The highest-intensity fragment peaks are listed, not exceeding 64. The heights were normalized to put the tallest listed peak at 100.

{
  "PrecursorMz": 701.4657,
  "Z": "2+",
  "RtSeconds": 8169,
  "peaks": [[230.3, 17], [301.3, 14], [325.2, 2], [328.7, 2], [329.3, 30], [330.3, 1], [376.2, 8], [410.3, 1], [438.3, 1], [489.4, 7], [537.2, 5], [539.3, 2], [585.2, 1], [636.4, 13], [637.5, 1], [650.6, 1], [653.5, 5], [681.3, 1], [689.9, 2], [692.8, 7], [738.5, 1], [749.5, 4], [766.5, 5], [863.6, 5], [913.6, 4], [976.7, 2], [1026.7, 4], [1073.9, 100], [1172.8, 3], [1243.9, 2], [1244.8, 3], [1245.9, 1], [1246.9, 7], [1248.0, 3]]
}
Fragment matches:
ion	m/z
y1 +K[+229.1629]	376.2
y2 +L	489.4
y3 +F	636.4
y5 +NI	863.6
y7 +PL	1073.9
y7 2+	537.2
b1 +[+229.1629]-V	329.3
b3 +PL	539.3
b4 +N	653.5
b5 +I	766.5
b6 +F	913.6
b7 +L	1026.7
a1	301.3
y3 13C	637.5
Leading candidate: [+229.1629]-VPLNIFLK[+229.1629] - secure
Calculated monoisotopic mass: 1400.9161 Da | Intensity explained: 77% | Bond coverage: 6 of 7 | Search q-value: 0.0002 | Stretches of unproven order: P2-L3

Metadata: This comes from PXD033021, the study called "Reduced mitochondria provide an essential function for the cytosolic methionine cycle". The sample was obtained from Paratrimastix pyriformis. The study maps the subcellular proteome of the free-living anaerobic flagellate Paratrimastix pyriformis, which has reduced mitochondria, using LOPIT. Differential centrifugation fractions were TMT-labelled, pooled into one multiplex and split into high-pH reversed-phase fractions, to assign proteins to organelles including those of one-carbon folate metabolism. Sample conditions: material: cells; tmt channels: differential centrifugation subcellular fractions (LOPIT). Cleaved with trypsin. Setup: Orbitrap Fusion, CID. Fragments were measured at unit resolution, so match them within 0.5 m/z.